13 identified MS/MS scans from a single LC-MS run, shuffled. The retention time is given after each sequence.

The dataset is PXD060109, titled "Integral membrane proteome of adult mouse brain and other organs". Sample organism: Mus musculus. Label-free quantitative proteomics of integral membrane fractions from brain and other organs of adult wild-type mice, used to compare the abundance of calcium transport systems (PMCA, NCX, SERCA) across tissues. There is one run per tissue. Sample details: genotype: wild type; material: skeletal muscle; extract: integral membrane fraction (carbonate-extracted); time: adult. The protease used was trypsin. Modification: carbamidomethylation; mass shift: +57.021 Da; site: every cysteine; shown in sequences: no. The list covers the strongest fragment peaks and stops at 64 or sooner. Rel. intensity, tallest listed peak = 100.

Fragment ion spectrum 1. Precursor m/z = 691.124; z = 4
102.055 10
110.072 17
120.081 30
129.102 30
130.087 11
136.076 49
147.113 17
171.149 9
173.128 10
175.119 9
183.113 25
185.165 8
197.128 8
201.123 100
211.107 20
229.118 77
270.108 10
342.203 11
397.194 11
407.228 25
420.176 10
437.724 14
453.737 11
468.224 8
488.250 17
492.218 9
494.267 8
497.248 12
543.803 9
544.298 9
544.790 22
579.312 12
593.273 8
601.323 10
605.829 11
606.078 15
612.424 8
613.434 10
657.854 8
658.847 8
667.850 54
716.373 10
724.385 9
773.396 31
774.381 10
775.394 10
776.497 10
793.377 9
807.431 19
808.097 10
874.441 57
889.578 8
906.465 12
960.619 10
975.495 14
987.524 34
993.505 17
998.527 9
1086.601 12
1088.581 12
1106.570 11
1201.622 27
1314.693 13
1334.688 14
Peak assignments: 147.11 [y1], 407.23 [y3], 579.31 [y5], 716.37 [y6], 773.40 [y7], 874.44 [y8], 437.72 [y8++], 987.52 [y9], 494.27 [y9++], 1086.60 [y10], 543.80 [y10++], 1201.62 [y11], 1314.69 [y12], 657.85 [y12++], 807.43 [y23+++], 605.83 [y23++++], 229.12 [b2], 342.20 [b3], 1334.69 [b13], 667.85 [b13++], 724.39 [b14++], 129.10 [y1-H2O], 130.09 [y1-NH3], 211.11 [b2-H2O], 658.85 [b13-H2O++], 102.06 [a1], 201.12 [a2], 270.11 [int. PGD], 110.07 [Imm-H], 136.08 [Imm-Y], 606.08 [y23++++ isotope]
Shortlist:
  EVLPGDSVHSLLSILDVITGHTAPYK 0.99
tR = 144.0 min

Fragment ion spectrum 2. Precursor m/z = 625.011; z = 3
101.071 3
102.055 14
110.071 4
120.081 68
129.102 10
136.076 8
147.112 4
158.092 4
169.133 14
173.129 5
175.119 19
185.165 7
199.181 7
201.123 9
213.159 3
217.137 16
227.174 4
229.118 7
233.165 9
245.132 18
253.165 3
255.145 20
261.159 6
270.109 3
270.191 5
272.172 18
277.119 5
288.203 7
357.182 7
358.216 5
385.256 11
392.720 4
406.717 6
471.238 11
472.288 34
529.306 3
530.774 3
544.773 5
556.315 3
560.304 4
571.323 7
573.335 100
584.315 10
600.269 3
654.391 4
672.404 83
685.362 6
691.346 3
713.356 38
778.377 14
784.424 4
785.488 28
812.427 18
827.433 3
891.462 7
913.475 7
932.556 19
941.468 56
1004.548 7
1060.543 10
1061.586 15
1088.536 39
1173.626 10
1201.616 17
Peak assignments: 175.12 [y1], 272.17 [y2], 385.26 [y3], 472.29 [y4], 573.34 [y5], 672.40 [y6], 785.49 [y7], 932.56 [y8], 270.19 [b2], 584.32 [b5], 713.36 [b6], 357.18 [b6++], 812.43 [b7], 406.72 [b7++], 941.47 [b8], 471.24 [b8++], 1088.54 [b9], 544.77 [b9++], 1201.62 [b10], 158.09 [y1-NH3], 255.15 [y2-NH3], 654.39 [y6-H2O], 253.17 [b2-NH3], 685.36 [a6], 913.48 [a8], 1060.54 [a9], 1173.63 [a10], 173.13 [int. VT-CO], 185.17 [int. LV-CO], 201.12 [int. VT], 213.16 [int. LV], 229.12 [int. EV], 233.17 [int. FL-CO], 261.16 [int. FL], 277.12 [int. EF], 101.07 [Imm-Q], 102.06 [Imm-E], 120.08 [Imm-F]
Shortlist:
  LREGQEVEFLVTSLPR 0.99
tR = 116.8 min

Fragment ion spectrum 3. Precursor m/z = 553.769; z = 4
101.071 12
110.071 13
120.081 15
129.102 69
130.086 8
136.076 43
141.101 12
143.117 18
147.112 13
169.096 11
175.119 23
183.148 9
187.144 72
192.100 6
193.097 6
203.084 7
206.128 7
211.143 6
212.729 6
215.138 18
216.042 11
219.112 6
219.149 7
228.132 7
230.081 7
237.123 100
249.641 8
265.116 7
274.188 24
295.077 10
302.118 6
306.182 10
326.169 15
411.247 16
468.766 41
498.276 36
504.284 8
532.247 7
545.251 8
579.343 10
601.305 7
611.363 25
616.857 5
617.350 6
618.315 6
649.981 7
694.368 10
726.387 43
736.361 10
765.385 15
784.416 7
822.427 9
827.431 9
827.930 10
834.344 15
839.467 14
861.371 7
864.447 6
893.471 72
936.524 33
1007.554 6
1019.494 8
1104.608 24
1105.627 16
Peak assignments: 175.12 [y1], 274.19 [y2], 411.25 [y3], 206.13 [y3++], 498.28 [y4], 249.64 [y4++], 611.36 [y5], 306.18 [y5++], 726.39 [y6], 839.47 [y7], 936.52 [y8], 468.77 [y8++], 1007.55 [y9], 504.28 [y9++], 1104.61 [y10], 616.86 [y11++], 827.43 [y15++], 649.98 [y17+++], 265.12 [b2], 1019.49 [b18++], 237.12 [a2], 141.10 [int. PA-CO], 169.10 [int. PA], 183.15 [int. PL-CO], 211.14 [int. PL], 295.08 [int. M[+15.9949]M[+15.9949]], 326.17 [int. PLD], 110.07 [Imm-H], 136.08 [Imm-Y], 827.93 [y15++ isotope]
Shortlist:
  TYM[+15.9949]M[+15.9949]SNGYKPAPLDLSHVR 0.99
tR = 74.5 min

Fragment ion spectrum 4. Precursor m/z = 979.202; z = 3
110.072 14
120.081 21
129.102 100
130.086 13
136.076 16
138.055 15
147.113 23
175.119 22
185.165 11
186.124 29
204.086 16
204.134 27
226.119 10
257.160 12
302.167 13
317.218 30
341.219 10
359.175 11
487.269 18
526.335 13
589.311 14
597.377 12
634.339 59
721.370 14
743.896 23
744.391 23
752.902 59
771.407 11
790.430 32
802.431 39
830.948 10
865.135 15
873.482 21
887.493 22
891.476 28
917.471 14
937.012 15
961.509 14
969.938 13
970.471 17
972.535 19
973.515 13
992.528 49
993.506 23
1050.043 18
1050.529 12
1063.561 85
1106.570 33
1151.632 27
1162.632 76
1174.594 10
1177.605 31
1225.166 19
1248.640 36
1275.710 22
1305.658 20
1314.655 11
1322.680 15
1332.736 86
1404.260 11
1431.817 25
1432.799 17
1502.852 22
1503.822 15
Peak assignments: 147.11 [y1], 204.13 [y2], 317.22 [y3], 790.43 [y8], 891.48 [y9], 992.53 [y10], 1063.56 [y11], 1162.63 [y12], 1275.71 [y13], 1332.74 [y14], 1431.82 [y15], 1502.85 [y16], 1225.17 [y26++], 1404.26 [y29++], 487.27 [b4], 634.34 [b5], 721.37 [b6], 1106.57 [b10], 1177.61 [b11], 589.31 [b11++], 1248.64 [b12], 1305.66 [b13], 752.90 [b15++], 802.43 [b16++], 830.95 [b17++], 887.49 [b18++], 937.01 [b19++], 972.54 [b20++], 1151.63 [b24++], 129.10 [y1-H2O], 130.09 [y1-NH3], 186.12 [y2-H2O], 226.12 [b2-NH3], 743.90 [b15-H2O++], 744.39 [b15-NH3++], 973.52 [parent-NH3+++], 257.16 [int. AGK], 341.22 [int. AVGI], 359.18 [int. NML], 120.08 [Imm-F]
Shortlist:
  KNMLFSGTNIAAGKAVGIVATTGVSTEIGK 0.99
tR = 114.1 min

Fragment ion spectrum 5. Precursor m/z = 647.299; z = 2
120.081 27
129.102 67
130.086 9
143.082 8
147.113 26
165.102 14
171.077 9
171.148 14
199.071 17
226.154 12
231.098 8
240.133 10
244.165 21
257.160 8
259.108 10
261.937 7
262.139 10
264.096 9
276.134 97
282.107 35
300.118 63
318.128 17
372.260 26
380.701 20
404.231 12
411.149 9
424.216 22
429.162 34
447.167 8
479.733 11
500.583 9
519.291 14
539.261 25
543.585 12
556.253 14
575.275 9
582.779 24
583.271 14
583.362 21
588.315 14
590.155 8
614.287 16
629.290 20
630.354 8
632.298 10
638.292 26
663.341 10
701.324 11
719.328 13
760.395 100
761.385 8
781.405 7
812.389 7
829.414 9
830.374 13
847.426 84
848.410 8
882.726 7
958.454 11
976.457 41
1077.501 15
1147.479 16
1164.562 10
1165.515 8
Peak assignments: 147.11 [y1], 262.14 [y2], 663.34 [y6], 760.40 [y7], 380.70 [y7++], 847.43 [y8], 424.22 [y8++], 976.46 [y9], 539.26 [y10++], 1164.56 [y11], 582.78 [y11++], 318.13 [b3], 447.17 [b4], 1147.48 [b11], 129.10 [y1-H2O], 130.09 [y1-NH3], 588.32 [y5-H2O], 829.41 [y8-H2O], 958.45 [y9-H2O], 479.73 [y9-H2O++], 199.07 [b2-H2O], 300.12 [b3-H2O], 429.16 [b4-H2O], 638.29 [parent-H2O++], 231.10 [int. TE], 614.29 [int. PGRTSD]
Shortlist:
  [+42.0106]-SSTESPGRTSDK 0.99
tR = 19.5 min

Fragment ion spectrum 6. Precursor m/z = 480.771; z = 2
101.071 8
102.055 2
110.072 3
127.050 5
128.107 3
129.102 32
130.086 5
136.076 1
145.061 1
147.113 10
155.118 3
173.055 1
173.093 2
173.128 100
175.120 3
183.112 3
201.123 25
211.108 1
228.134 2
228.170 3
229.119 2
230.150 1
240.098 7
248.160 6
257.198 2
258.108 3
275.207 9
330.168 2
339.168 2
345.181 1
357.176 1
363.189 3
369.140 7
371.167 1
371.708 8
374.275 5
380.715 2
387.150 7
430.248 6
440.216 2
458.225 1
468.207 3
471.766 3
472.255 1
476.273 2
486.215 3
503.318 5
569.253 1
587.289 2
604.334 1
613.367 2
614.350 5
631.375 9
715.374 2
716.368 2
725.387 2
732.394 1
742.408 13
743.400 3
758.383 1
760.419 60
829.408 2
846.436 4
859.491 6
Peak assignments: 147.11 [y1], 275.21 [y2], 374.28 [y3], 503.32 [y4], 631.38 [y5], 760.42 [y6], 380.72 [y6++], 859.49 [y7], 430.25 [y7++], 201.12 [b2], 330.17 [b3], 458.23 [b4], 129.10 [y1-H2O], 130.09 [y1-NH3], 257.20 [y2-H2O], 613.37 [y5-H2O], 614.35 [y5-NH3], 742.41 [y6-H2O], 743.40 [y6-NH3], 371.71 [y6-H2O++], 183.11 [b2-H2O], 440.22 [b4-H2O], 569.25 [b5-H2O], 173.13 [a2], 471.77 [parent-H2O++], 472.26 [parent-NH3++], 211.11 [int. VE-H2O], 228.17 [int. VK], 229.12 [int. VE], 240.10 [int. EQ-H2O], 258.11 [int. EQ], 339.17 [int. VEQ-H2O], 357.18 [int. VEQ], 369.14 [int. EQE-H2O], 387.15 [int. EQE], 101.07 [Imm-Q], 102.06 [Imm-E]
Shortlist:
  TVEQEVKK 0.99
tR = 20.2 min

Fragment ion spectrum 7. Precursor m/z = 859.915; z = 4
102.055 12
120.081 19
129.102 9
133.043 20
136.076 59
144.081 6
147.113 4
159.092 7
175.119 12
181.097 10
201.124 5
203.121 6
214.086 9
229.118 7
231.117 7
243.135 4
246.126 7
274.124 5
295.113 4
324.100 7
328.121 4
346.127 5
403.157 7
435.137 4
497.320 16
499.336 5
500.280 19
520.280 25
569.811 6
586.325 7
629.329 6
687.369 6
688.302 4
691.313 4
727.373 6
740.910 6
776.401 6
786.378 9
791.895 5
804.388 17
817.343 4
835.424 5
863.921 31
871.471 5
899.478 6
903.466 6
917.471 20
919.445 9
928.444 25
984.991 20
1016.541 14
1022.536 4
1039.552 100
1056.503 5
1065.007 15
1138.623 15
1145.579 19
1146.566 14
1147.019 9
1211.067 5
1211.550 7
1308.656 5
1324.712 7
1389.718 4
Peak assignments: 175.12 [y1], 500.28 [y4], 629.33 [y5], 871.47 [y7], 1039.55 [y9], 520.28 [y9++], 1138.62 [y10], 569.81 [y10++], 1324.71 [y11], 727.37 [y12++], 791.90 [y13++], 835.42 [y14++], 863.92 [y15++], 928.44 [y16++], 984.99 [y17++], 1065.01 [y18++], 1211.07 [y20++], 804.39 [b9], 917.47 [b10], 1016.54 [b11], 1145.58 [b12], 1308.66 [b13], 1022.54 [y9-NH3], 919.45 [y16-H2O++], 1056.50 [y18-NH3++], 786.38 [b9-H2O], 899.48 [b10-H2O], 201.12 [int. ID-CO], 229.12 [int. ID], 243.14 [int. LE], 246.13 [int. CL-CO], 274.12 [int. CL], 324.10 [int. YC], 346.13 [int. SEE], 102.06 [Imm-E], 133.04 [Imm-C(cam)], 136.08 [Imm-Y], 159.09 [Imm-W]
Shortlist:
  IGAGGIDGYLVEYCLEGSEEWVPANKEPVER 0.99
tR = 130.7 min

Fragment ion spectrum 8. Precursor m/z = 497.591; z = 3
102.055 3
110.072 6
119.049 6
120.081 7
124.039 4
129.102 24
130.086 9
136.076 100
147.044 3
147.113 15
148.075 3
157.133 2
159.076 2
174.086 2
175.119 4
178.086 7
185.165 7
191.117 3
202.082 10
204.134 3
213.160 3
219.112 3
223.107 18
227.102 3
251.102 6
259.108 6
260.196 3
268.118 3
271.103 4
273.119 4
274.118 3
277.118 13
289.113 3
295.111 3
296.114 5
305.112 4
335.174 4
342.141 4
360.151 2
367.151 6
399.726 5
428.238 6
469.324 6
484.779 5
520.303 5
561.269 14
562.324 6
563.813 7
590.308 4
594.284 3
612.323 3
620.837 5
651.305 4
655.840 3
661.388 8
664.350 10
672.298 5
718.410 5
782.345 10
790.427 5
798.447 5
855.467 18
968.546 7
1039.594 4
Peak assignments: 147.11 [y1], 260.20 [y2], 562.32 [y5], 661.39 [y6], 798.45 [y7], 399.73 [y7++], 855.47 [y8], 428.24 [y8++], 968.55 [y9], 484.78 [y9++], 1039.59 [y10], 520.30 [y10++], 563.81 [y11++], 620.84 [y12++], 664.35 [y13++], 251.10 [b2], 129.10 [y1-H2O], 130.09 [y1-NH3], 612.32 [y12-NH3++], 655.84 [y13-NH3++], 223.11 [a2], 159.08 [int. SA], 174.09 [int. SN-CO], 202.08 [int. SN], 271.10 [int. SNS-H2O], 273.12 [int. NSA], 289.11 [int. SNS], 360.15 [int. SNSA], 110.07 [Imm-H], 136.08 [Imm-Y]
Shortlist:
  YSNSALGHVNSTIK 0.99
tR = 54.7 min

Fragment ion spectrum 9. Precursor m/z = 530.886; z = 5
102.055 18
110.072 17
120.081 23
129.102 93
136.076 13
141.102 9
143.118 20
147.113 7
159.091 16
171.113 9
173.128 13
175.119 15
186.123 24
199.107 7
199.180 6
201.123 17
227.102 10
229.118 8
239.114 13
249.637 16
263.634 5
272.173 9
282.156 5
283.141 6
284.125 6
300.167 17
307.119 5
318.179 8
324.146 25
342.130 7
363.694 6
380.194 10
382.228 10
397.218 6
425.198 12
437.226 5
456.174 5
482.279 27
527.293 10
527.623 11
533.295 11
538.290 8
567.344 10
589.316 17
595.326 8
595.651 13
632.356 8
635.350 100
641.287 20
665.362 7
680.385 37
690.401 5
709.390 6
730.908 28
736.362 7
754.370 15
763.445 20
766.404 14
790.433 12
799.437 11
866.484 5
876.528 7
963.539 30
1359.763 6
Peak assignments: 175.12 [y1], 538.29 [y4], 635.35 [y5], 318.18 [y5++], 763.45 [y6], 382.23 [y6++], 876.53 [y7], 482.28 [y8++], 567.34 [y10++], 1359.76 [y12], 680.39 [y12++], 730.91 [y13++], 799.44 [y14++], 533.30 [y14+++], 595.33 [y15+++], 186.12 [b2], 300.17 [b3], 397.22 [b4], 263.63 [b5++], 641.29 [b6], 754.37 [b7], 790.43 [y14-H2O++], 282.16 [b3-H2O], 283.14 [b3-NH3], 380.19 [b4-NH3], 736.36 [b7-H2O], 272.17 [a3], 143.12 [int. GI-CO], 171.11 [int. GI], 173.13 [int. IS-CO], 199.11 [int. TP], 201.12 [int. IS], 227.10 [int. PE], 229.12 [int. DL], 239.11 [int. HT], 284.13 [int. PEG], 324.15 [int. WH], 342.13 [int. PED], 437.23 [int. IWH], 456.17 [int. NPED], 102.06 [Imm-E], 110.07 [Imm-H], 136.08 [Imm-Y], 159.09 [Imm-W]
Shortlist:
  GKNPEDLIWHTPEGISIKPLYSR 0.99
tR = 113.0 min

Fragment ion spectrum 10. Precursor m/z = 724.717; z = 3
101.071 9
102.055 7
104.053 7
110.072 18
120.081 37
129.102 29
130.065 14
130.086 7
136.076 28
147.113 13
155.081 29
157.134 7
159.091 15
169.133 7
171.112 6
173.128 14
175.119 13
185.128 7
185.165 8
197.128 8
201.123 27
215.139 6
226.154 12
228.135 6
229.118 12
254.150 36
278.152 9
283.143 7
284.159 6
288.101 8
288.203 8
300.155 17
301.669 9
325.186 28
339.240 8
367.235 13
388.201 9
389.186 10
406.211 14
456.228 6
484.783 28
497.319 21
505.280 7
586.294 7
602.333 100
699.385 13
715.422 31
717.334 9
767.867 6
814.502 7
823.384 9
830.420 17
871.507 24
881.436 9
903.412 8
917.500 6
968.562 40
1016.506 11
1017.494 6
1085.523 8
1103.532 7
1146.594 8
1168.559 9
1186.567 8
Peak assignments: 147.11 [y1], 278.15 [y2], 406.21 [y3], 505.28 [y4], 602.33 [y5], 301.67 [y5++], 715.42 [y6], 871.51 [y8], 968.56 [y9], 484.78 [y9++], 201.12 [b2], 699.39 [b6], 830.42 [b7], 1016.51 [b8], 1103.53 [b9], 129.10 [y1-H2O], 130.09 [y1-NH3], 388.20 [y3-H2O], 389.19 [y3-NH3], 284.16 [b3-H2O], 1085.52 [b9-H2O], 1186.57 [b10-H2O], 173.13 [a2], 155.08 [int. PG], 169.13 [int. PV-CO], 197.13 [int. PV], 228.14 [int. VQ], 254.15 [int. PGV], 325.19 [int. PVQ], 367.24 [int. PGVL], 456.23 [int. PVQM], 101.07 [Imm-Q], 104.05 [Imm-M], 110.07 [Imm-H], 120.08 [Imm-F], 159.09 [Imm-W]
Shortlist:
  ISTFLHMWSTPGVLPVQMK 0.99
tR = 132.3 min

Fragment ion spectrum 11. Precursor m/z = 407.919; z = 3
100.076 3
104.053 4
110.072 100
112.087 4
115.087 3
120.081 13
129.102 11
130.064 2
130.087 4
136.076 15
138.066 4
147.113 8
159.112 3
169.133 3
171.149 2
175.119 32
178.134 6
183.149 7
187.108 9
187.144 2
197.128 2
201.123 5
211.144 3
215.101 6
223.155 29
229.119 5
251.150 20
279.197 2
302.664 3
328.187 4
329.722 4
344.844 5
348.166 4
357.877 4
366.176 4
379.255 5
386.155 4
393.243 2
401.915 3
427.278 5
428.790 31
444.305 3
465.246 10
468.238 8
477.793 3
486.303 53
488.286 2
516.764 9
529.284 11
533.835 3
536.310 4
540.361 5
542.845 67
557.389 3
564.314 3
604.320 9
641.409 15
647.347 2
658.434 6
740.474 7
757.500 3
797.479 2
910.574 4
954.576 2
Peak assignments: 175.12 [y1], 444.31 [y3], 557.39 [y4], 279.20 [y4++], 658.43 [y5], 329.72 [y5++], 757.50 [y6], 379.26 [y6++], 428.79 [y7++], 486.30 [y8++], 542.85 [y9++], 251.15 [b2], 366.18 [b3], 465.25 [b4], 564.31 [b5], 427.28 [y3-NH3], 540.36 [y4-NH3], 641.41 [y5-NH3], 740.47 [y6-NH3], 954.58 [y8-NH3], 477.79 [y8-NH3++], 533.84 [y9-H2O++], 348.17 [b3-H2O], 647.35 [b6-H2O], 223.16 [a2], 401.92 [parent-H2O+++], 187.11 [int. DV-CO], 201.12 [int. VT], 215.10 [int. DV], 229.12 [int. LD], 328.19 [int. LDV], 110.07 [Imm-H], 112.09 [Imm-R-NH3]
Shortlist:
  HLDVVTLLRR 0.99
tR = 85.8 min

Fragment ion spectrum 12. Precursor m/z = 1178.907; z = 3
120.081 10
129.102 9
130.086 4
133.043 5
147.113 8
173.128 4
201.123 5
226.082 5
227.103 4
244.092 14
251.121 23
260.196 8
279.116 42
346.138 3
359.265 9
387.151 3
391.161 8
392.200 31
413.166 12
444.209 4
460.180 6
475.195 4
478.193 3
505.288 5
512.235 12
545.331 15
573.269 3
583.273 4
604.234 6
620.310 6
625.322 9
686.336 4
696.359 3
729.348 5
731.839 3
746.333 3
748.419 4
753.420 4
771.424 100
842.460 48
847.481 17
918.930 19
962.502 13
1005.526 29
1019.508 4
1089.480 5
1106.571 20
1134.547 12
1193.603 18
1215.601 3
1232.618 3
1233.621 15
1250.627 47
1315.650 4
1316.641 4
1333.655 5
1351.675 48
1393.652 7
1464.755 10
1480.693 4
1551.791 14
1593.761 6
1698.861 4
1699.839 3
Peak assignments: 147.11 [y1], 260.20 [y2], 359.27 [y3], 545.33 [y5], 771.42 [y7], 842.46 [y8], 1005.53 [y9], 1106.57 [y10], 1193.60 [y11], 1250.63 [y12], 1351.68 [y13], 1464.76 [y14], 1551.79 [y15], 1698.86 [y16], 279.12 [b2], 392.20 [b3], 505.29 [b4], 620.31 [b5], 847.48 [b7], 962.50 [b8], 1134.55 [b10], 1233.62 [b11], 1393.65 [b12], 1480.69 [b13], 1593.76 [b14], 918.93 [b16++], 129.10 [y1-H2O], 130.09 [y1-NH3], 753.42 [y7-H2O], 1232.62 [y12-H2O], 1333.66 [y13-H2O], 1215.60 [b11-H2O], 731.84 [b13-H2O++], 251.12 [a2], 173.13 [int. SL-CO], 201.12 [int. SL], 226.08 [int. NE-H2O], 227.10 [int. PE], 244.09 [int. NE], 387.15 [int. VDGD], 391.16 [int. NEF], 413.17 [int. PEGE], 444.21 [int. SLNE], 475.20 [int. CSLN], 478.19 [int. NEFS], 512.24 [int. PEGEV], 625.32 [int. PEGEVL], 120.08 [Imm-F], 133.04 [Imm-C(cam)]
Shortlist:
  MFIIDKVDGDVCSLNEFSITGSTYAPEGEVLK 0.99
tR = 139.4 min

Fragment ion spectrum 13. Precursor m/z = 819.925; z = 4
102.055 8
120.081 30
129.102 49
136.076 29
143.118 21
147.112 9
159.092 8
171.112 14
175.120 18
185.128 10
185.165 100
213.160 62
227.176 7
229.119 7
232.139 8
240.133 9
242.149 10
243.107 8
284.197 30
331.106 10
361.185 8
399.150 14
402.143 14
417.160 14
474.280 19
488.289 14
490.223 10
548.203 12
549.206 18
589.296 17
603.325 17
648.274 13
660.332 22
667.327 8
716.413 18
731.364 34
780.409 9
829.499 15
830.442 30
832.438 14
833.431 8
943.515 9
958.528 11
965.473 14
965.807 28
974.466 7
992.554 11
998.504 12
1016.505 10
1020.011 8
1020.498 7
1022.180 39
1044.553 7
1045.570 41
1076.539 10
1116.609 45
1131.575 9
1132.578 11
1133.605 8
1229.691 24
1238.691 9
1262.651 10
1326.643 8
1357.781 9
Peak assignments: 175.12 [y1], 474.28 [y3], 603.33 [y4], 716.41 [y5], 829.50 [y6], 958.53 [y7], 1045.57 [y8], 1116.61 [y9], 1229.69 [y10], 1357.78 [y11], 1020.01 [y16++], 1076.54 [y17++], 1326.64 [y21++], 965.47 [y23+++], 998.50 [y24+++], 1022.18 [y25+++], 213.16 [b2], 284.20 [b3], 1238.69 [b11], 1131.58 [y18-H2O++], 185.17 [a2], 143.12 [int. AV-CO], 171.11 [int. AV], 185.13 [int. LA], 227.18 [int. LL], 243.11 [int. NQ], 102.06 [Imm-E], 136.08 [Imm-Y], 159.09 [Imm-W], 965.81 [y23+++ isotope]
Shortlist:
  VLAVNQENEKLMEEYEKLASELLEWIR 0.99
tR = 147.2 min